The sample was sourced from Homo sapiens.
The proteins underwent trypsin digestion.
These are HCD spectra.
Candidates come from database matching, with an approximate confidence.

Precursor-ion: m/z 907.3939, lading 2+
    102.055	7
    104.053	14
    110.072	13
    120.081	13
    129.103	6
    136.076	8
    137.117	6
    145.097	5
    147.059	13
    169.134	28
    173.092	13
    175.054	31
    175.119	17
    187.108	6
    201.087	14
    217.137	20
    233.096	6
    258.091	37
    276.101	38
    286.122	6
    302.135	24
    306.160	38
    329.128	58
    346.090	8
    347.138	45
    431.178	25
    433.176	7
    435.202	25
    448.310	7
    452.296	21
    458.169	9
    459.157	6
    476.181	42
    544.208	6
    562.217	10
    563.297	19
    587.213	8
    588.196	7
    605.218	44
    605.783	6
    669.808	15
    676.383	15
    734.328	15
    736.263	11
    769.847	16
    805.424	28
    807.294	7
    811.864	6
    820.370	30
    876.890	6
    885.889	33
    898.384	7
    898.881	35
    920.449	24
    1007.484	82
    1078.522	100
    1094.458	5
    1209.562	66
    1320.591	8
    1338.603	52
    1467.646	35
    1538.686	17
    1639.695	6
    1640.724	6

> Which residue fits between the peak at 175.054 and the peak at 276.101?
Taking the difference yields 101.047, in agreement with threonine (T), residue mass 101.048.

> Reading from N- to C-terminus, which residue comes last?
R = arginine.

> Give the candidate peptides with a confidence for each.
(+43.01)-MTAEEMASDELKEMR - 0.99

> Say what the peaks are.
102.055 Imm-E, 104.053 Imm-M, 145.097 internal TA-CO, 147.059 a1, 173.092 internal TA, 175.054 b1, 175.119 y1, 201.087 internal AE, 258.091 b2-H2O, 276.101 b2, 302.135 internal TAE, 306.160 y2, 329.128 b3-H2O, 347.138 b3, 431.178 internal TAEE, 435.202 y3, 458.169 b4-H2O, 476.181 b4, 563.297 y4, 587.213 b5-H2O, 605.218 b5, 669.808 y11^2, 676.383 y5, 734.328 y12^2, 736.263 b6, 769.847 y13^2, 805.424 y6, 820.370 y14^2, 898.384 p-H2O^2, 898.881 p-NH3^2, 920.449 y7, 1007.484 y8, 1078.522 y9, 1209.562 y10, 1320.591 y11-H2O, 1338.603 y11, 1467.646 y12, 1538.686 y13